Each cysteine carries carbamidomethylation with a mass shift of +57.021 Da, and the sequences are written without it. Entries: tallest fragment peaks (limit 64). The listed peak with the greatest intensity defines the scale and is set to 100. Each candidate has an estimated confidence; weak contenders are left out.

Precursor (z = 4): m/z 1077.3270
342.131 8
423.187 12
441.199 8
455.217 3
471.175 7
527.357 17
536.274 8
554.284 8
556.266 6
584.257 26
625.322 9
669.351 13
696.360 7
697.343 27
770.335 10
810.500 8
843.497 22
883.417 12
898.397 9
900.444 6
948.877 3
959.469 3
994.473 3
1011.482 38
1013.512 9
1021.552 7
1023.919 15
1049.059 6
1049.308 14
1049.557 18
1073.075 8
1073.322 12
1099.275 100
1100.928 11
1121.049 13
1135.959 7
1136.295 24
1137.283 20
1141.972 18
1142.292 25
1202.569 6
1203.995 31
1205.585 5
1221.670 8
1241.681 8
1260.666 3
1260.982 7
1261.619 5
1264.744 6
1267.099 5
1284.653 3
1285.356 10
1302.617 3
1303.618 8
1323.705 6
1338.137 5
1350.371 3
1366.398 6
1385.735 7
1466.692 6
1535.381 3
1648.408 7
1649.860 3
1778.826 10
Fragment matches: y5 (527.357), y8 +PSV (810.500), y23(2+) (1264.744), y23(3+) (843.497), y28(2+) (1535.381), y28(3+) (1023.919), y30(2+) +PE (1648.408), y30(3+) (1099.275), y31(3+) +Q (1141.972), y32(3+) +W (1203.995), y33(3+) +I (1241.681), y37(4+) (1049.059), b4 (455.217), b5 +E (584.257), b6 +I (697.343), b7 +W (883.417), b8 +Q (1011.482), b15 (1778.826), b33(3+) (1260.666), a5 (556.266), a6 (669.351), precursor-NH3(4+) (1073.075), int PED (342.131), int PEDE (471.175), int PEDEIW (770.335), y37(4+) 13C (1049.308), y37(4+) 13C2 (1049.557), precursor-NH3(4+) 13C (1073.322)
Match: IPEDEIWQPEPESLDVPARPITSTFLERHLPSVPGLLK 60%
Observed mass: 4305.279 Da

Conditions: Sample organism: Mus musculus. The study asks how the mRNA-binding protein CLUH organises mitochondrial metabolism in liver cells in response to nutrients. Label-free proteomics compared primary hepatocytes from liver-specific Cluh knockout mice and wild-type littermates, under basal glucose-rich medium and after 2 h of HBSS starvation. Conditions of this sample: material: primary hepatocytes; genotype: liver-specific Cluh knockout. The proteins had been digested by trypsin. Tandem mass spectra were obtained on Q Exactive by means of HCD fragmentation.